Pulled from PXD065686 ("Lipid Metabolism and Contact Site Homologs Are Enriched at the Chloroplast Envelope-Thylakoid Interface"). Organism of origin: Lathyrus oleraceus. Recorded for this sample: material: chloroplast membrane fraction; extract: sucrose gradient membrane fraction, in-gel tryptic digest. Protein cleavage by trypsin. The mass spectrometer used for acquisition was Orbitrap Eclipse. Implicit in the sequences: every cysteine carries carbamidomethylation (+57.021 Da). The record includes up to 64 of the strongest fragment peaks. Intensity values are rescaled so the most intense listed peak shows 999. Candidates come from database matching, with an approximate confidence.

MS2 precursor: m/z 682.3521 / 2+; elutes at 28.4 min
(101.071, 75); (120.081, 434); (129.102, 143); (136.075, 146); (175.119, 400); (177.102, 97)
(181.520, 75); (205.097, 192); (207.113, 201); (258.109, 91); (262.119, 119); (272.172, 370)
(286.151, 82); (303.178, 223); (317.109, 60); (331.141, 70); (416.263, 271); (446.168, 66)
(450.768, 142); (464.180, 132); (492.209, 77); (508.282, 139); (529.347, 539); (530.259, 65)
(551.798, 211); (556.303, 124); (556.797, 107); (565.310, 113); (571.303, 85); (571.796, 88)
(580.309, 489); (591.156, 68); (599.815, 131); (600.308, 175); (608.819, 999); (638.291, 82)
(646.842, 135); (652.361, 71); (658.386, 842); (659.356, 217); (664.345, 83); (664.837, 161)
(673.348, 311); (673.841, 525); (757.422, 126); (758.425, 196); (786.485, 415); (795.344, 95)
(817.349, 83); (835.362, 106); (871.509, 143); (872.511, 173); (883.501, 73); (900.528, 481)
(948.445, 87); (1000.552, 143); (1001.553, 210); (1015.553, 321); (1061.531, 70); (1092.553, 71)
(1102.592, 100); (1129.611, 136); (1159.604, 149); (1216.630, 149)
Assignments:
101.071 → imm. Q
120.081 → imm. F
175.119 → y1
177.102 → a2
205.097 → b2
262.119 → b3
286.151 → y2-NH3
303.178 → y2
317.109 → internal SDN
331.141 → b4-H2O
416.263 → y3
446.168 → b5-H2O
450.768 → y7²⁺
464.180 → b5
508.282 → y8²⁺
529.347 → y4
551.798 → y9²⁺
571.303 → y10-H2O²⁺
571.796 → y10-NH3²⁺
580.309 → y10²⁺
599.815 → y11-H2O²⁺
600.308 → y11-NH3²⁺
608.819 → y11²⁺
658.386 → y5
673.348 → p-H2O²⁺
673.841 → p-NH3²⁺
786.485 → y6
817.349 → b8-H2O
835.362 → b8
883.501 → y7-NH3
900.528 → y7
948.445 → b9
1015.553 → y8
1061.531 → b10
1102.592 → y9
1159.604 → y10
1216.630 → y11
Putative peptide: FGGSDNKELLQR, 99%
Modifications: none
Calculated monoisotopic mass: 1362.6892 Da
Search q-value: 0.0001
Protein match: Chalcone isomerase domain-containing protein (KIW84_032202, A0A9D4XV48)
Species: Pisum sativum
Stretches of unproven order: none